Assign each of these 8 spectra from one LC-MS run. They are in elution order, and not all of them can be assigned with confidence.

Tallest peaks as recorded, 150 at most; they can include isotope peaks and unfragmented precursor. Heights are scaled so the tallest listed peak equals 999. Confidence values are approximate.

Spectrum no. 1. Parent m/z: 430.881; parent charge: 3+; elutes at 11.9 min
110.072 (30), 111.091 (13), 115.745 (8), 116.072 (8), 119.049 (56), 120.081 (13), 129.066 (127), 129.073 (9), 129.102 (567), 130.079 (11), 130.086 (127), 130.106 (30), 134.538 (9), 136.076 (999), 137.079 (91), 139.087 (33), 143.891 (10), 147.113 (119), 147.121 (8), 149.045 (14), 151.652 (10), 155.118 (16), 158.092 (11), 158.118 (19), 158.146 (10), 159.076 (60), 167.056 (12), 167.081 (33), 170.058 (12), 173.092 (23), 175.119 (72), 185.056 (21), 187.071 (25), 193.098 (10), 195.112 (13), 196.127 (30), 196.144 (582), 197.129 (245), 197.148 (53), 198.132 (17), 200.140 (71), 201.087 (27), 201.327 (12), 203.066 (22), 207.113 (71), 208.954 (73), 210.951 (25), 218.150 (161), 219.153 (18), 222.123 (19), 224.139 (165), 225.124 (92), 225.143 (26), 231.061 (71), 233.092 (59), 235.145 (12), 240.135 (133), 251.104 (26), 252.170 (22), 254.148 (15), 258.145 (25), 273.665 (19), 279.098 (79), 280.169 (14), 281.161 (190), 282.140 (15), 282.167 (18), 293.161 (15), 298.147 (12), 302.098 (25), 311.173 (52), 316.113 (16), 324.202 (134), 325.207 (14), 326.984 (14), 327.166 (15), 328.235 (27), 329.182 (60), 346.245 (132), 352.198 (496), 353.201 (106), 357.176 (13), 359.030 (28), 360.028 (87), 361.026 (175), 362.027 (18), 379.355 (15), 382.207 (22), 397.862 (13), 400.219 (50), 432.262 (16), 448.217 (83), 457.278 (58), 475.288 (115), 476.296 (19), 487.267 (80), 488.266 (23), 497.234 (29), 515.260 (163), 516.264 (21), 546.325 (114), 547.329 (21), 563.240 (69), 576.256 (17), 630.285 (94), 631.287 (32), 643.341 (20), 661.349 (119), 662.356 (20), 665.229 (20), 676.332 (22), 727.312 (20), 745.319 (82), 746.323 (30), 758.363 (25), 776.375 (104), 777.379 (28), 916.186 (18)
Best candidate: QIGAYD[-18.0106]DAEKAK
Posterior probability: 65%
Close rivals: QIGAYDD[-18.0106]AEKAK (prob. 5%)
Precursor neutral mass: 1289.621 Da
Annotation (top candidate):
y1	147.113
y2	218.150
y3	346.245
y4	475.288
y5	546.325
y5(2+)	273.665
y6	661.349
y7	758.363
b6	630.285
b7	745.319
y1-18	129.102
y1-17	130.086
y2-18	200.140
y3-18	328.235
y4-18	457.278
y6-18	643.341
b2-18	224.139
b2-17	225.124
b3-18	281.161
b3-17	282.140
b4-18	352.198
b5-18	515.260
b7-18	727.312
internal-GA	129.066
internal-DA-28	159.076
internal-AE-28	173.092
internal-DA	187.071
internal-AE	201.087
internal-EK-18	240.135
internal-EK	258.145
internal-AEK-18	311.173
internal-DAE	316.113
internal-AEK	329.182
internal-AEKA	400.219
immonium Y	136.076
y1-18 isotope	130.106
immonium Y isotope	137.079
y2 isotope	219.153
b2-18 isotope	225.143
b3-18 isotope	282.167
b4-18 isotope	353.201
y4 isotope	476.296
b5-18 isotope	516.264
y5 isotope	547.329
b6 isotope	631.287
y6 isotope	662.356
b7 isotope	746.323

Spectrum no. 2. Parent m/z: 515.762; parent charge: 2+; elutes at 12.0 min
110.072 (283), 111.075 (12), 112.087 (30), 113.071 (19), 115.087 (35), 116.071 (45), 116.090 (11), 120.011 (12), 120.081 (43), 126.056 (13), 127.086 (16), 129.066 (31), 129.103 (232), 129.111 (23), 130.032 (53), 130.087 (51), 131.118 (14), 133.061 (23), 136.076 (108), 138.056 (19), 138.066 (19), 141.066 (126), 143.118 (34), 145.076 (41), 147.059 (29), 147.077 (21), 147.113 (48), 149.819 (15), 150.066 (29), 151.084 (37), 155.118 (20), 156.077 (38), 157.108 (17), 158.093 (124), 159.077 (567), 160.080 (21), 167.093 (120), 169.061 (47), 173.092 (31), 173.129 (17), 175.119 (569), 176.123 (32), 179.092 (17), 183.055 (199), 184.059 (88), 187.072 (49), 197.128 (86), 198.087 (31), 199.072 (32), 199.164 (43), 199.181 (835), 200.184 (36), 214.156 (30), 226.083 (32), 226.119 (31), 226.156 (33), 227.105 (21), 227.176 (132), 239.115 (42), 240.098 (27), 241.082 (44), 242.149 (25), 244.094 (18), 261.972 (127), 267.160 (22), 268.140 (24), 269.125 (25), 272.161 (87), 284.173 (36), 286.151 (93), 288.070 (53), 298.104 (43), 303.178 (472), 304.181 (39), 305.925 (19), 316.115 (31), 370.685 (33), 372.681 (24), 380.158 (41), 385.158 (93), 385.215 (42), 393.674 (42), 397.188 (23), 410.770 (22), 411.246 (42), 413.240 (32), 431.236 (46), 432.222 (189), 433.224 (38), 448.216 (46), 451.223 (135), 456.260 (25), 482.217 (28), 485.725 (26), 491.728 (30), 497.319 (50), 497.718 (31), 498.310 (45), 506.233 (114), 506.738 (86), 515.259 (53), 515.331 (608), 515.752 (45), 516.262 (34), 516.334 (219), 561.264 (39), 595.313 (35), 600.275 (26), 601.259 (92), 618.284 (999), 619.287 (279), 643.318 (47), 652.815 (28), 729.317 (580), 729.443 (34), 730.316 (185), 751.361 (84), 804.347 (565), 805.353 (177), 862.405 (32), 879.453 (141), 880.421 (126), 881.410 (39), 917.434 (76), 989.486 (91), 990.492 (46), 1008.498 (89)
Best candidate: LLE[+57.0215]GEEQR
Posterior probability: 75%
Precursor neutral mass: 1029.509 Da
Annotation:
y1	175.119
y2	303.178
y3	432.222
y4	561.264
y5	618.284
y6	804.347
y7	917.434
b2	227.176
b3	413.240
y1-18	157.108
y1-17	158.093
y2-17	286.151
y5-18	600.275
y5-17	601.259
y6-18(2+)	393.674
a2	199.181
internal-GE-28	159.077
internal-GE-18	169.061
internal-GE	187.072
internal-E[+57.0215]G-18	226.083
internal-E[+57.0215]G	244.094
internal-GEE-18	298.104
internal-GEE	316.115
immonium R-17	112.087
internal-GE-28 isotope	160.080
y1 isotope	176.123
a2 isotope	200.184
y2 isotope	304.181
y3 isotope	433.224
y5 isotope	619.287
y6 isotope	805.353

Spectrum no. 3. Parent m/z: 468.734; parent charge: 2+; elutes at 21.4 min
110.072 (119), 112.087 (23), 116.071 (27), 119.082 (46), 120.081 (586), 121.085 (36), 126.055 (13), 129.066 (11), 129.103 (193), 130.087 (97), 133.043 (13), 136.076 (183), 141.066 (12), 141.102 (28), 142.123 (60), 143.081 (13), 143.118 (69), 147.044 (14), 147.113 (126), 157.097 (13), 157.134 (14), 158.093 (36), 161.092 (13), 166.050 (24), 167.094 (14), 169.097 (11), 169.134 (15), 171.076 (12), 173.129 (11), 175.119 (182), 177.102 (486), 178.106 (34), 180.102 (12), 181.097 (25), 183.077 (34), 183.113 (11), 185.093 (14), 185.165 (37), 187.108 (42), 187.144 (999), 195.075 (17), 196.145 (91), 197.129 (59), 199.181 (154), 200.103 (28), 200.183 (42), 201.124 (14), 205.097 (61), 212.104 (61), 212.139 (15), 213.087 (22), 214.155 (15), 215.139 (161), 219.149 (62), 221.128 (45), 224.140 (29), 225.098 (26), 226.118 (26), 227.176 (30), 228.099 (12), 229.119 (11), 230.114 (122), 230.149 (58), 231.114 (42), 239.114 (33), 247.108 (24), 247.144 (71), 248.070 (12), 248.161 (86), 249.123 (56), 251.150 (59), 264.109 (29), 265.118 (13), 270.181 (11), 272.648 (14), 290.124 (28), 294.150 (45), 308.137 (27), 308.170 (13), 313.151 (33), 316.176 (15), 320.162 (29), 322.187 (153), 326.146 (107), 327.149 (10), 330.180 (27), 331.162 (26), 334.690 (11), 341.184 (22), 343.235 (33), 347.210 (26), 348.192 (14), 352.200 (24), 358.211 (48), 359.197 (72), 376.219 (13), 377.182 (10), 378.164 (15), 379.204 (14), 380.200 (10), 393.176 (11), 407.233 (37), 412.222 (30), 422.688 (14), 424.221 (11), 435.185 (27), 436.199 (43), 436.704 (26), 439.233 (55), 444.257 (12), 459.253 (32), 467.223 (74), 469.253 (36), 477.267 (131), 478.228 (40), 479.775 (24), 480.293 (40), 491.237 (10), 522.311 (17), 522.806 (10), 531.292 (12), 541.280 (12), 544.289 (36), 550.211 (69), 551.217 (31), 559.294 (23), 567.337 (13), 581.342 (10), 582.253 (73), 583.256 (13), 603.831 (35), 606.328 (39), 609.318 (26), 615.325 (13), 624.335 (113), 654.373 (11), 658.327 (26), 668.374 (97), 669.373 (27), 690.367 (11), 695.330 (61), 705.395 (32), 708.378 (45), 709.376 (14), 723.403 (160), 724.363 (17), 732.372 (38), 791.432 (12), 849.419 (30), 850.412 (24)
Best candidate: GFSTHLM[+15.9949]K
Posterior probability: 60%
Precursor neutral mass: 935.453 Da
Annotation:
y1	147.113
y2	294.150
y3	407.233
y4	544.289
y4(2+)	272.648
y6	732.372
b2	205.097
b4	393.176
y1-18	129.103
y1-17	130.087
y2-64	230.149
y3-64	343.235
y4-64	480.293
y5-64	581.342
y6-64	668.374
a2	177.102
internal-STH-18	308.137
internal-STH	326.146
internal-THL	352.200
internal-STHL	439.233
immonium H	110.072
immonium F	120.081
immonium F isotope	121.085
a2 isotope	178.106
internal-STH isotope	327.149
y6-64 isotope	669.373

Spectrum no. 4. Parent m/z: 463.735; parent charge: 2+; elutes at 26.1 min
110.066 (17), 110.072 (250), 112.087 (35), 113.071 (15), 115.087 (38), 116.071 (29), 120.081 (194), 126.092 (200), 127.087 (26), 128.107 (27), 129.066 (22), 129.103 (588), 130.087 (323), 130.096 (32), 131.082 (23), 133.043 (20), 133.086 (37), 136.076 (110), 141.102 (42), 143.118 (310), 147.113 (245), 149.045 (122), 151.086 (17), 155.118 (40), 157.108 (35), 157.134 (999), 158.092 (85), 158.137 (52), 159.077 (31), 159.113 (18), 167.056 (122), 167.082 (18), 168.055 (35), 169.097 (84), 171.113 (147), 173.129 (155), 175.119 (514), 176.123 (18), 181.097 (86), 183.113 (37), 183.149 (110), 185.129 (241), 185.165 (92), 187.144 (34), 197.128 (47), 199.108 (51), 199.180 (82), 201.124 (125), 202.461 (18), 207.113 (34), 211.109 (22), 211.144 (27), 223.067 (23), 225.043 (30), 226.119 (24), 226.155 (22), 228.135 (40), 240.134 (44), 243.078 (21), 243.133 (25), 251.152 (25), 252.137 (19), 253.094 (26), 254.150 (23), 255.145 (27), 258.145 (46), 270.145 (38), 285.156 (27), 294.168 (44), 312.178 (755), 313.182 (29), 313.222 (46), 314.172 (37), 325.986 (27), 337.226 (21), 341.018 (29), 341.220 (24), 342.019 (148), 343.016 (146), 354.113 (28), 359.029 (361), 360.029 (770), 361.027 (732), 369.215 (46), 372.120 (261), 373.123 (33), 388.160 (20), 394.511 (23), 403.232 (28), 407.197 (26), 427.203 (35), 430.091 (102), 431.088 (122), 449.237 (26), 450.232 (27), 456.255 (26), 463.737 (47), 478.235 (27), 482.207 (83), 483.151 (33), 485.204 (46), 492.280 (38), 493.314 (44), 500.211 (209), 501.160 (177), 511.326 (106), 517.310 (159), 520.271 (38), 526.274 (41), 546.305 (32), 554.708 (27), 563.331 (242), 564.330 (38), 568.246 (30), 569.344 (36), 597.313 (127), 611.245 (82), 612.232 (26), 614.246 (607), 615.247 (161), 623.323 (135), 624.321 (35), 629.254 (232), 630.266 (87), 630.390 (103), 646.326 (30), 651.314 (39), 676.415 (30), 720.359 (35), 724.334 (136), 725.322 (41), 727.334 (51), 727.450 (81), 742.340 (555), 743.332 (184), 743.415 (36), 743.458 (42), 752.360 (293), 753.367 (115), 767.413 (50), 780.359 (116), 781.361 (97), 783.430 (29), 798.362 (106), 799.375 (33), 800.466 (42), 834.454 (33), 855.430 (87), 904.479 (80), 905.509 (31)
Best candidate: ALIEAMEK with a sodium ion in place of a proton (+21.982 Da); the site is not settled
Posterior probability: 90%
Precursor neutral mass: 925.455 Da
Annotation:
y1	147.113
y3	407.197
y4	478.235
y5	629.254
y6	742.340
y7	855.430
b2	185.129
b4	449.237
b5	520.271
b6	651.314
b7	780.359
y1-18	129.103
y1-17	130.087
y2-18	258.145
y5-18	611.245
y5-17	612.232
y6-18	724.334
y6-17	725.322
a2	157.134
a5	492.280
a6	623.323
a7	752.360
precursor(2+)	463.737
internal-E[+21.9819]AME	483.151
a2 isotope	158.137
a6 isotope	624.321
a7 isotope	753.367
b7 isotope	781.361

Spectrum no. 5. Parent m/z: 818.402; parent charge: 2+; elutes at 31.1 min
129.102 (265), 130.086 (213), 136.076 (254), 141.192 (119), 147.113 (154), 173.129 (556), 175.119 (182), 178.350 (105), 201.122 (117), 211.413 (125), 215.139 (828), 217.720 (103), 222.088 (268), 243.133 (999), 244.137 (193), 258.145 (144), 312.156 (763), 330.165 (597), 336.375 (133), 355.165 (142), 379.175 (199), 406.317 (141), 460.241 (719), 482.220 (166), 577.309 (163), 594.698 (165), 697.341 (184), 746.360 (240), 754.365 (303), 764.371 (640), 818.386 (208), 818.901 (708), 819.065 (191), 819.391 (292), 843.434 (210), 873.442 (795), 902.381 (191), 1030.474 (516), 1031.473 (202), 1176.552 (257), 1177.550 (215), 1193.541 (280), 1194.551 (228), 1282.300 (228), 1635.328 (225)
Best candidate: LESIYGSFEKPSEK with a sodium ion in place of a proton (+21.982 Da); the site is not settled
Posterior probability: 40%
Precursor neutral mass: 1634.789 Da
Annotation:
y1	147.113
y4	460.241
y9	1030.474
y10	1193.541
y12(2+)	697.341
b2	243.133
b3	330.165
b10	1176.552
y1-18	129.102
y1-17	130.086
y2-18	258.145
b3-18	312.156
a2	215.139
internal-SI-28	173.129
internal-SI	201.122
immonium Y	136.076
b2 isotope	244.137
y9 isotope	1031.473
b10 isotope	1177.550
y10 isotope	1194.551

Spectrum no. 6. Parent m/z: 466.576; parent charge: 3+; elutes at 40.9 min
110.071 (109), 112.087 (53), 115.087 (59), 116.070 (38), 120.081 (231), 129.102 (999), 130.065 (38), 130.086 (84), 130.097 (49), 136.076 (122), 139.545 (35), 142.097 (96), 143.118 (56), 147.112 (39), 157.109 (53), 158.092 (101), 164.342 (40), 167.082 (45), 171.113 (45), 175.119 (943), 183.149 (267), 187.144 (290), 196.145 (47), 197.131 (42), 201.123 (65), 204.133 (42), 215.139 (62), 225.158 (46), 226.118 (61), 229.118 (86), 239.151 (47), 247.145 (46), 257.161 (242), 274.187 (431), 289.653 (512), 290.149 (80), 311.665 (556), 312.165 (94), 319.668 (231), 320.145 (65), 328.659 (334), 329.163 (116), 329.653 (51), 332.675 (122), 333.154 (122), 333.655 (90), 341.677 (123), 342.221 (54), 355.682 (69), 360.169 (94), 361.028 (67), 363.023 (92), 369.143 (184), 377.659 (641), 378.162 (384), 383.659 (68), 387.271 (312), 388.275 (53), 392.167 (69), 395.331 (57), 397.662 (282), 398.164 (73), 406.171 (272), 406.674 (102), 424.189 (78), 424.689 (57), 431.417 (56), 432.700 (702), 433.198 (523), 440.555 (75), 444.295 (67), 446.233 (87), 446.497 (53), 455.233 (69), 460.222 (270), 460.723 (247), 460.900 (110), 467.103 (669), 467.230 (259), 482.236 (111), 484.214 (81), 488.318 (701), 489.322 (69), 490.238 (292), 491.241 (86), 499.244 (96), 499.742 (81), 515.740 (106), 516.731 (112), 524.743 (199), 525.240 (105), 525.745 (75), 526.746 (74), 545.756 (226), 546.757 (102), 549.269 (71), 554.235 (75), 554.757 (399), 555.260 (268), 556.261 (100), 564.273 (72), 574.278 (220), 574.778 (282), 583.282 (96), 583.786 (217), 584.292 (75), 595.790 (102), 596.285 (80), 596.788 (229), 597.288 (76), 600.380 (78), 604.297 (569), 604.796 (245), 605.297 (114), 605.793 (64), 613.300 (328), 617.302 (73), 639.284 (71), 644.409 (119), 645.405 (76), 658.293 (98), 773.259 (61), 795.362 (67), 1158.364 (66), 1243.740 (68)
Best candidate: KVEMLDGVTIVR, carrying a calcium ion in place of two protons (+37.947 Da) at an undetermined site
Posterior probability: 90%
Precursor neutral mass: 1396.706 Da
Annotation:
y1	175.119
y2	274.187
y3	387.271
y4	488.318
y6	644.409
b5	639.284
b5(2+)	320.145
b6(2+)	377.659
b7(2+)	406.171
y1-18	157.109
y1-17	158.092
y2-17	257.161
b6-17(2+)	369.143
precursor-17(3+)	460.900
immonium R-17	112.087
b6(2+) isotope	378.162
y3 isotope	388.275
b7(2+) isotope	406.674
y4 isotope	489.322

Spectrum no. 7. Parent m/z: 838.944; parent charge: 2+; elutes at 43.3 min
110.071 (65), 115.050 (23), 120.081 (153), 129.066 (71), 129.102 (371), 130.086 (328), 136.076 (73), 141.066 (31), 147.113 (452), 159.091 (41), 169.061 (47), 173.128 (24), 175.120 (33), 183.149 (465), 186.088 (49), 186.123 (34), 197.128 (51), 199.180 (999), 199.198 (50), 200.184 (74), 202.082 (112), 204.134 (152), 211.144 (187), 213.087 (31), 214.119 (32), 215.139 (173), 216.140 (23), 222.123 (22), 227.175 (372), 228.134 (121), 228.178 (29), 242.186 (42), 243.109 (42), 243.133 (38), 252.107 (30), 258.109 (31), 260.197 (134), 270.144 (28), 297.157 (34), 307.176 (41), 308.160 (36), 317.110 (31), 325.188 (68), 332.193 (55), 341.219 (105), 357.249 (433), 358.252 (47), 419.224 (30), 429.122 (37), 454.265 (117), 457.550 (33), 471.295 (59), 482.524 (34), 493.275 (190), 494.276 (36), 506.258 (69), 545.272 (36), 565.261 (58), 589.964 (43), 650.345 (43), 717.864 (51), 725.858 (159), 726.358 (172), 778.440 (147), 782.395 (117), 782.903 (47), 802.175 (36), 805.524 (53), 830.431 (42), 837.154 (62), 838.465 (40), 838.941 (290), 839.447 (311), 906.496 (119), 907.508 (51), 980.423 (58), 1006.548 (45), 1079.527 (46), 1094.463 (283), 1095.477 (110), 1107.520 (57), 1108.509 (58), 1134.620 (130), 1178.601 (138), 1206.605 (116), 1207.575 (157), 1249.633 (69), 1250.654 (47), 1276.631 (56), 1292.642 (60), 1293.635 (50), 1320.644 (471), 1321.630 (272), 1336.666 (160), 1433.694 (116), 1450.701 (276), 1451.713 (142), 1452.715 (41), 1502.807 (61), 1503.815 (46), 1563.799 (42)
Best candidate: unidentified
Precursor neutral mass: 1675.873 Da

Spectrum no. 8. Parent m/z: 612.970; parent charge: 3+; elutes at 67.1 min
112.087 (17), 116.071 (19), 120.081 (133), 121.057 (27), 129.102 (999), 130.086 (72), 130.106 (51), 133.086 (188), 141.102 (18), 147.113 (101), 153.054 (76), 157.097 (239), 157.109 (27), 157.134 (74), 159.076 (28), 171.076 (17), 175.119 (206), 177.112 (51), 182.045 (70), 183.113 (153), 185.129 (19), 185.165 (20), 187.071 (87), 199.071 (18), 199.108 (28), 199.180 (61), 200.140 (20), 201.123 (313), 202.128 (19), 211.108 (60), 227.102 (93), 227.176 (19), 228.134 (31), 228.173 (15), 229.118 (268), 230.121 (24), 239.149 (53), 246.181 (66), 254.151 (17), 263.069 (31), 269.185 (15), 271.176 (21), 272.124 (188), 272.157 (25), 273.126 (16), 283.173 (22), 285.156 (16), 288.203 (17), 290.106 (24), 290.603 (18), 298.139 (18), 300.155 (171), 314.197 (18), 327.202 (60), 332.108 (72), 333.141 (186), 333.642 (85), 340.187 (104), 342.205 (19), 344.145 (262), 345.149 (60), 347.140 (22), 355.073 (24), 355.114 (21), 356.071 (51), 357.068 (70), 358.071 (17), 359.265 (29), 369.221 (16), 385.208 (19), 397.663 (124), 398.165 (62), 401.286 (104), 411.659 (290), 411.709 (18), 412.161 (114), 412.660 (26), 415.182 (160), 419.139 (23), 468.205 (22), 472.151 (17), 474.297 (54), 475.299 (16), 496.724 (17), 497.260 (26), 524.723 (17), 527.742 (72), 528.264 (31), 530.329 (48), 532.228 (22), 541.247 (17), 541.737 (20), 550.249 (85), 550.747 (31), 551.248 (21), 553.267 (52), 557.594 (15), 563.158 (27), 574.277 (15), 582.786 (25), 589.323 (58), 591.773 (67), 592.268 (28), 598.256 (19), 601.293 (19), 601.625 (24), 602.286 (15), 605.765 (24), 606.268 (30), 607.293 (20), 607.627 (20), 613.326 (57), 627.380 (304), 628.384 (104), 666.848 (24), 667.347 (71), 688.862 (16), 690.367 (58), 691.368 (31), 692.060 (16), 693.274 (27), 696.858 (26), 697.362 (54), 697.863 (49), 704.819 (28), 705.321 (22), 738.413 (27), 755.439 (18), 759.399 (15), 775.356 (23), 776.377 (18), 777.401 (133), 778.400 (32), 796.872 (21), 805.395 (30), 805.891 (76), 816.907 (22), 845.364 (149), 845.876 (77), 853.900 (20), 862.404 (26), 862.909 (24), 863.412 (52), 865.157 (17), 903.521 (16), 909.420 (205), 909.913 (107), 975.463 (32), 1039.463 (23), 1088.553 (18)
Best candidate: GVDLDALLDM[+15.9949]STDDLVK via the M+1 peak
Posterior probability: 90%
Mods: oxidation on M10
Precursor neutral mass: 1835.888 Da (M+1 peak)
Order not shown by the fragments: G1-V2, D5-L8, D9-M10
Annotation:
y1	147.113
y2	246.181
y3	359.265
y4	474.297
y5	589.323
y6	690.367
y7	777.401
y9	1039.463
b2	157.097
b3	272.124
b4	385.208
y1-17	130.086
y9-64	975.463
y10-64	1088.553
b6-18	553.267
a2	129.102
internal-LDA	300.155
internal-TDD	332.108
internal-LLD	342.205
internal-DLD	344.145
internal-DLDA	415.182
internal-STDD	419.139
a2 isotope	130.106
b3 isotope	273.126
internal-DLD isotope	345.149
y4 isotope	475.299
y6 isotope	691.368
y7 isotope	778.400

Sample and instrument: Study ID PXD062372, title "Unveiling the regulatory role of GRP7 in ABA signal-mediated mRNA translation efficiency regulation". Origin (species): Arabidopsis thaliana. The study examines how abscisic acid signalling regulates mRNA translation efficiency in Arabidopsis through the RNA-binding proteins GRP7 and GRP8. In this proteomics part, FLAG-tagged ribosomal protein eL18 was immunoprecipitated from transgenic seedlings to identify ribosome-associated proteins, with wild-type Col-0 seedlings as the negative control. The digesting enzyme was trypsin. Precursors were fragmented using HCD.